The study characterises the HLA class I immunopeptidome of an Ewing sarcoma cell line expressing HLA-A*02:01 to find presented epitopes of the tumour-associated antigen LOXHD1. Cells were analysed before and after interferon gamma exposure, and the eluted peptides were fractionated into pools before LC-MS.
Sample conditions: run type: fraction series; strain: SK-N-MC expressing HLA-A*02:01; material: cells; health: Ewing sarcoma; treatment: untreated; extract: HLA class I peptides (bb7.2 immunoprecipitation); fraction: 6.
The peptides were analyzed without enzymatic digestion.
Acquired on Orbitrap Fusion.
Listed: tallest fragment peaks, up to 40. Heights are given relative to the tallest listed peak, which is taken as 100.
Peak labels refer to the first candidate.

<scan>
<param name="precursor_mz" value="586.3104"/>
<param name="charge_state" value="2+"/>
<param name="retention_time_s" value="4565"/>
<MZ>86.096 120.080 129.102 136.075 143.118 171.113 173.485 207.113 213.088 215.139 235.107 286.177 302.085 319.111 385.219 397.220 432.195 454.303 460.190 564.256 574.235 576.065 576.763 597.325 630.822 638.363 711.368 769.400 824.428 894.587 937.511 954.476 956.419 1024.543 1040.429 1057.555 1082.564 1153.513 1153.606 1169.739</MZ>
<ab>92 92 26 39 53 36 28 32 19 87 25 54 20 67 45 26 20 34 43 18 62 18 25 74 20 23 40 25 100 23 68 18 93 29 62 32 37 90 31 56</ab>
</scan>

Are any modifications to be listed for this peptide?
No reportable modification.

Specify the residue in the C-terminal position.
Alanine, written A.

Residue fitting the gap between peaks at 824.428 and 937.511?
The observed gap, 113.083, agrees with the residue mass of leucine or isoleucine (L/I), 113.084.

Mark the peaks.
86.096 L/I immonium | 120.080 F immonium | 207.113 a2 | 235.107 b2 | 397.220 y4 | 638.363 y6 | 824.428 y8 | 937.511 y9 | 1024.543 y10 | 1082.564 b10

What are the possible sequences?
FSLGELQGHLA
Probability correct: 99%

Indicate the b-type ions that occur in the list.
b2 and b10.